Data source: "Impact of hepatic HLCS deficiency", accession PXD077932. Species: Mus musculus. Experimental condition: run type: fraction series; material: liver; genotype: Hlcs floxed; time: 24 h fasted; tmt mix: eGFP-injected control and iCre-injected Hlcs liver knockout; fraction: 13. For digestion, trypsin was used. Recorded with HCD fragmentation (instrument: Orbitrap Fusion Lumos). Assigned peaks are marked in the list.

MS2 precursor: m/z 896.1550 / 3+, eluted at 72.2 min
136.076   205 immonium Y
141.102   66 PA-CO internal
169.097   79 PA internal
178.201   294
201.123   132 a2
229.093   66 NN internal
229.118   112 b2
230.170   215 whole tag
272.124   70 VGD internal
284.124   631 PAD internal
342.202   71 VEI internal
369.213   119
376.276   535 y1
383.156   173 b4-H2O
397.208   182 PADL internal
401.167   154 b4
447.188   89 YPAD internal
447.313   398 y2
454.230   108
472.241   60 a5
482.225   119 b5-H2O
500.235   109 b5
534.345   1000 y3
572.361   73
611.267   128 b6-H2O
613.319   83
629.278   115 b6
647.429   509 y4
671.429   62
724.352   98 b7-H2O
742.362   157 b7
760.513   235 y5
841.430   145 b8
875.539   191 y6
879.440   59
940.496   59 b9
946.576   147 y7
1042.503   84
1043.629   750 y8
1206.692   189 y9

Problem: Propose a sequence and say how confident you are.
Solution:
1. EVGDVEIVVNNAGAIYPADLLSAK(+229.16): 0.99

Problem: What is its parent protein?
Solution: 17-beta-hydroxysteroid dehydrogenase 13 (Hsd17b13, Q8VCR2), residues 110 to 133.

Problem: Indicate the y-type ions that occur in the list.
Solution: y1, y2, y3, y4, y5, y6, y7, y8 and y9.

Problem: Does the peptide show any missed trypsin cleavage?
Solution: No.